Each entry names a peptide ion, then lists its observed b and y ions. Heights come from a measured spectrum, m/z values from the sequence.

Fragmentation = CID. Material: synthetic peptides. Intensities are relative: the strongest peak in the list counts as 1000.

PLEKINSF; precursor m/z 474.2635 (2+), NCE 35
166.086[571] <y1+>
211.144[265] <b2+>
253.118[143] <y2+>
340.187[122] <b3+>
348.208[20] <b6++>
367.161[61] <y3+>
369.195[61] <y6++>
391.724[367] <b7++>
425.737[41] <y7++>
468.282[163] <b4+>
581.366[102] <b5+>
608.340[122] <y5+>
695.409[143] <b6+>
737.383[1000] <y6+>
782.441[735] <b7+>
850.467[245] <y7+>

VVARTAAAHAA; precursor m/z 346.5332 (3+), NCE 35
199.144[90] <b2+>
299.687[10] <b6++>
306.659[10] <y7++>
420.228[1000] <y9++>
439.254[10] <b9++>
440.225[20] <y5+>
469.762[140] <y10++>

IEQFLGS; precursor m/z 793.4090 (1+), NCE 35
243.134[20] <b2+>
276.155[10] <y3+>
371.193[110] <b3+>
423.224[30] <y4+>
518.261[230] <b4+>
551.282[60] <y5+>
631.345[1000] <b5+>
680.325[60] <y6+>
688.366[440] <b6+>